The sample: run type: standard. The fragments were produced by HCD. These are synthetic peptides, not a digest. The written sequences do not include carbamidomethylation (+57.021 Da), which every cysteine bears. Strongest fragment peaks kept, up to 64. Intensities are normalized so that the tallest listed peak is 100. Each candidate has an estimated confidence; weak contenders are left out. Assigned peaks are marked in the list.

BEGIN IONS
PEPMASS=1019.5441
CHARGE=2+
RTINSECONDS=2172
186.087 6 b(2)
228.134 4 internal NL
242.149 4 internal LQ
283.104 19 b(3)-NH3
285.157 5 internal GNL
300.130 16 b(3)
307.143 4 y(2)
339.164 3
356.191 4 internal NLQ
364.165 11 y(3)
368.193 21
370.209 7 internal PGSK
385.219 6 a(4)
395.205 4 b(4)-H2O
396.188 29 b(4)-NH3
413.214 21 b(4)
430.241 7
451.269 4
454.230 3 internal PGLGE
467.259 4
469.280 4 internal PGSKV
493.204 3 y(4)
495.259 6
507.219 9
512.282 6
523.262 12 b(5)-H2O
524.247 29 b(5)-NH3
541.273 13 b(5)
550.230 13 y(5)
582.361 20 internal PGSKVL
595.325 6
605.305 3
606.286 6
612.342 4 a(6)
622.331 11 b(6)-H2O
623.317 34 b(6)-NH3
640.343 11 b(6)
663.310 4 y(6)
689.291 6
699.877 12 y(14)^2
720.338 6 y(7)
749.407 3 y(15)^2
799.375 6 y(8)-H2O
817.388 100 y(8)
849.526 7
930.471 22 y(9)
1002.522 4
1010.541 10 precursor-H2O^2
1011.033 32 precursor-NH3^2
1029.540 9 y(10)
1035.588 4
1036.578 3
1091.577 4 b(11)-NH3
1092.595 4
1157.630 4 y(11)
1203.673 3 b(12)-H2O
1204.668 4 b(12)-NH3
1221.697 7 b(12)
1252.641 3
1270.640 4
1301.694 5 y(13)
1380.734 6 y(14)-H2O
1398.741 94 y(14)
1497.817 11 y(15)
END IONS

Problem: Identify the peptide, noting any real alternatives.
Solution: QGNLQVPGSKVLPGLGEGCK
Probability: 99%
Other contenders: none close

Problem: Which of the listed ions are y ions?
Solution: y2, y3, y4, y5, y6, y7, y8, y9, y10, y11, y13, y14 and y15.

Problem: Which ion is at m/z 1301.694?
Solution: mz=1301.694; ion=y(13); description=the last 13 residues (GSKVLPGLGEGCK), charge 1+

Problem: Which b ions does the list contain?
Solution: b2, b3, b4, b5, b6 and b12.